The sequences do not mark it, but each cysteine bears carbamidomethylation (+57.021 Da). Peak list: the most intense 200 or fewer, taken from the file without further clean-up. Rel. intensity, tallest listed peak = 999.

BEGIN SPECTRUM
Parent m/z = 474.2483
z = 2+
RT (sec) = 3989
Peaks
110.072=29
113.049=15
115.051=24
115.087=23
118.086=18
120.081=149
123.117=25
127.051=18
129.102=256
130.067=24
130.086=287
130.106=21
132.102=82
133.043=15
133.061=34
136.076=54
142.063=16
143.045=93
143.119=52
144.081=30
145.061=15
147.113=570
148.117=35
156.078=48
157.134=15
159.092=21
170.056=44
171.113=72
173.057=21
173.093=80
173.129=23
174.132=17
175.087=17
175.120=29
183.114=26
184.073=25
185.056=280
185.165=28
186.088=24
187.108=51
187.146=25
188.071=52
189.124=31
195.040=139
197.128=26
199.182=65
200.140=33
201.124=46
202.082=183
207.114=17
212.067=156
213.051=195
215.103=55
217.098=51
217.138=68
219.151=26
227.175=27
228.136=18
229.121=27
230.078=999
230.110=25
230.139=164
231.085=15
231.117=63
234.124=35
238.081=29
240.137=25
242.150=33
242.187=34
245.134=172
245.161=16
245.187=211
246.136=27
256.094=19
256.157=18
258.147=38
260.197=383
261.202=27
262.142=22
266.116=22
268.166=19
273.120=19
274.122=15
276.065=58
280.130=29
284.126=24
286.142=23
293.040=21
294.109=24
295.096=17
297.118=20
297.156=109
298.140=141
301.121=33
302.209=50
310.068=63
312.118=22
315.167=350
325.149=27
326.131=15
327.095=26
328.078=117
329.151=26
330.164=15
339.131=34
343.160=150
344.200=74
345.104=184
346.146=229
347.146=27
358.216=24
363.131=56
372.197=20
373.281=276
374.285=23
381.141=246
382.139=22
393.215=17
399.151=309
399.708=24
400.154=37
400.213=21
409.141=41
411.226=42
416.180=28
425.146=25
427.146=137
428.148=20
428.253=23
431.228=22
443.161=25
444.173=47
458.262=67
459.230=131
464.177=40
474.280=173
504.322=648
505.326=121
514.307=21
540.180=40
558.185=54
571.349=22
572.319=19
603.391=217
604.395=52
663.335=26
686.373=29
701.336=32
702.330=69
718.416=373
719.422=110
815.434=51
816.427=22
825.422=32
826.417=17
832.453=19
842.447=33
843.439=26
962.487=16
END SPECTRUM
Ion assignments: {"147.113": "y1 +K", "260.197": "y2 +I", "373.281": "y3 +L", "504.322": "y4 +M", "603.391": "y5 +V", "718.416": "y6 +D", "832.453": "y7 +N", "230.078": "b2 +DN", "345.104": "b3 +D", "444.173": "b4 +V", "129.102": "y1-H2O", "130.086": "y1-NH3", "242.187": "y2-H2O", "815.434": "y7-NH3", "212.067": "b2-H2O", "213.051": "b2-NH3", "327.095": "b3-H2O", "328.078": "b3-NH3", "427.146": "b4-NH3", "558.185": "b5-NH3", "202.082": "a2", "416.180": "a4", "187.108": "internal-DV-CO", "199.182": "internal-LI-CO", "215.103": "internal-DV", "217.138": "internal-ML-CO", "227.175": "internal-LI", "231.117": "internal-VM", "245.134": "internal-ML", "344.200": "internal-VML", "346.146": "internal-DVM", "358.216": "internal-MLI", "459.230": "internal-DVML", "130.106": "y1-H2O+i", "148.117": "y1+i", "246.136": "internal-ML+i", "261.202": "y2+i", "347.146": "internal-DVM+i", "374.285": "y3+i", "428.148": "b4-NH3+i", "505.326": "y4+i", "604.395": "y5+i", "719.422": "y6+i"}
Peptide call: DNDVMLIK
Conf.: secure
Precursor error: +2.8 ppm; Matched intensity: 54%; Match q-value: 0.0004; Source protein: trypsin (prss1, Q561Z7); Location: 106-113; Protein's organism: Danio rerio; Measured neutral mass: 946.482 Da; Peptide ends: one end was not made by the enzyme

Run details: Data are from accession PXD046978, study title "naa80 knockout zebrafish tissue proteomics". The sample analysed here came from Danio rerio. Conditions of this sample: material: gut; genotype: wild type. The peptides result from digestion with trypsin. Setup: Orbitrap Exploris 480, HCD.